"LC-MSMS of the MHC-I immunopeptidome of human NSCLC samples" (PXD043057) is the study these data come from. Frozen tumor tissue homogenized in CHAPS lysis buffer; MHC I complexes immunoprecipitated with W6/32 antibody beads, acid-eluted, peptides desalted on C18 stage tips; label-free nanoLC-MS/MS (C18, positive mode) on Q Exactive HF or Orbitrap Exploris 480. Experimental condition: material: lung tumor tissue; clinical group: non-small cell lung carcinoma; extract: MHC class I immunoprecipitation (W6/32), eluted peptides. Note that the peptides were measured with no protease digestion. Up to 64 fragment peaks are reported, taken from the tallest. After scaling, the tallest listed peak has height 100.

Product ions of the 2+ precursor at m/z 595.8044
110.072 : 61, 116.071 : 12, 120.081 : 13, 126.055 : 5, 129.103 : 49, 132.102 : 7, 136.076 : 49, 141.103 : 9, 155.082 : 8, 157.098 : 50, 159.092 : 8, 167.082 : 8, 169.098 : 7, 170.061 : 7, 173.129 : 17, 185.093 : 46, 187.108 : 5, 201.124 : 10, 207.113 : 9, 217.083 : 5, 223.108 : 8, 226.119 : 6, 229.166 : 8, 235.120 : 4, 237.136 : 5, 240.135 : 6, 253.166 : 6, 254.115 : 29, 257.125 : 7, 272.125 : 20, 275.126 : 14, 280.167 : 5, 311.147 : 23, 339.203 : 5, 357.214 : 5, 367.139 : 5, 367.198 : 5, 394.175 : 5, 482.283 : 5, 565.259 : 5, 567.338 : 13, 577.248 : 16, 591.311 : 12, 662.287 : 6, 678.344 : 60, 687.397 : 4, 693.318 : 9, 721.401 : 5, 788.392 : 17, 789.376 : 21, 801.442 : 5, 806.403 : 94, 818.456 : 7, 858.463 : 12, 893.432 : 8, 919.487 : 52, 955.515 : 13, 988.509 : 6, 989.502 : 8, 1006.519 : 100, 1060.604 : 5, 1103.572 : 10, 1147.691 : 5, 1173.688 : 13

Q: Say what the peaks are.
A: 132.102 -> y1+; 591.311 -> y5+; 678.344 -> y6+; 806.403 -> y7+; 919.487 -> y8+; 1006.519 -> y9+; 1103.572 -> y10+; 185.093 -> b2+; 272.125 -> b3+; 201.124 -> y2-H2O+; 788.392 -> y7-H2O+; 789.376 -> y7-NH3+; 988.509 -> y9-H2O+; 167.082 -> b2-H2O+; 254.115 -> b3-H2O+; 367.198 -> b4-H2O+; 157.098 -> a2+; 217.083 -> int(ES)

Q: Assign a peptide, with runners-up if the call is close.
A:
1) SPSLQSSRESL	99%